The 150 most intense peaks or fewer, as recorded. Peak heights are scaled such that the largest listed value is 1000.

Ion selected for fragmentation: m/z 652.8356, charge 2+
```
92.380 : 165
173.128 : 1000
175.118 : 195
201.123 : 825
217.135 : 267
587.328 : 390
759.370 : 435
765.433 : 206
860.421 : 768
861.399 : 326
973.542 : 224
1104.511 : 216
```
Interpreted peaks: 175.118 -> y1 | 587.328 -> y6 | 759.370 -> y8 | 860.421 -> y9 | 201.123 -> b2 | 173.128 -> a2
First choice: TVMLTGDNAGVAR, 0.90
Modifications: none; Calculated mass: 1303.6554 Da; Backbone bonds with an ion: 5 of 12; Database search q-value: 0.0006; Order not fixed by the main ion series: T1-V2, M3-L4, G6-D7, N8-A12

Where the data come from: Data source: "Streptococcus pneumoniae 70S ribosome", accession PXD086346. The specimen is from Streptococcus pneumoniae TIGR4. Sample details: strain: TIGR4; material: purified 70S ribosome; genotype: wild type; extract: in-gel trypsin digest, three gel slices. Proteins were digested with trypsin. The data come from Q Exactive HF.